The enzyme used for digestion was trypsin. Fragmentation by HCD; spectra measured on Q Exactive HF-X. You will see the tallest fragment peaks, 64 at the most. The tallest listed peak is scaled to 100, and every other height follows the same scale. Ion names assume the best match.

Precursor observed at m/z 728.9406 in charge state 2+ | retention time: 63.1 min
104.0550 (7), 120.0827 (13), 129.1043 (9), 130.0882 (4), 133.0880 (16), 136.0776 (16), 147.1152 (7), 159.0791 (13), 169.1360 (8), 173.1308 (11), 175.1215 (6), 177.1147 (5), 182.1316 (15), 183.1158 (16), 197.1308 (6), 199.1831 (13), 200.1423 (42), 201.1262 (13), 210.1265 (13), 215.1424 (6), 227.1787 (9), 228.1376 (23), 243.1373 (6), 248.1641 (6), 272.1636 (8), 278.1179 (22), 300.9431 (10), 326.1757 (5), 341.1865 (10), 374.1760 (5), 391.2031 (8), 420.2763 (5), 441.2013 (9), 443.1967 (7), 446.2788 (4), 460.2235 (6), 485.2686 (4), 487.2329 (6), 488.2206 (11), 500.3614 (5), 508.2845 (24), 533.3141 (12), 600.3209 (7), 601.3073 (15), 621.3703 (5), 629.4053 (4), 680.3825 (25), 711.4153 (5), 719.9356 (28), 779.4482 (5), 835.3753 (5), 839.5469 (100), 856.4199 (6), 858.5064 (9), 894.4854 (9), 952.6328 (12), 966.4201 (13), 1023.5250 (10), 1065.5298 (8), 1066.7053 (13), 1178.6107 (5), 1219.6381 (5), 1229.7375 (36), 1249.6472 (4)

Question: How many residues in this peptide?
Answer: Peptide length = 12 residues.

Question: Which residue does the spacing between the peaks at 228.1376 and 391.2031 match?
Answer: Measured gap 163.0655 versus residue mass 163.0633: a match to tyrosine (Y).

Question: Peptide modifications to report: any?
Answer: Modifications to report: none.

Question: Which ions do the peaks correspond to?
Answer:
- y1 +R, 175.1215
- y4 +LLV, 500.3614
- y5 +E, 629.4053
- y7 +PI, 839.5469
- y7^2+, 420.2763
- y8 +L, 952.6328
- y10 +YN, 1229.7375
- b2 +QV, 228.1376
- b3 +Y, 391.2031
- b2-H2O, 210.1265
- b3-NH3, 374.1760
- b4-H2O, 487.2329
- b4-NH3, 488.2206
- b5-H2O, 600.3209
- b5-NH3, 601.3073
- a2, 200.1423
- p-H2O^2+, 719.9356
- internal LL-CO, 199.1831
- internal IE-CO, 215.1424
- internal LL, 227.1787
- internal IE, 243.1373
- internal YN, 278.1179
- Y immonium, 136.0776

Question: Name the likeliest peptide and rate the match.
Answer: QVYNLPIELLVR (near certain)
Likely co-fragmented peptide: TGLSLADFEALC[Carbamidomethyl]FHLPYTK, 3+, precursor 728.38. Ions: y1 147.1152, b2 159.0791, y2 248.1641, b3 272.1636, y4 508.2845, y5 621.3703, y8 1065.5298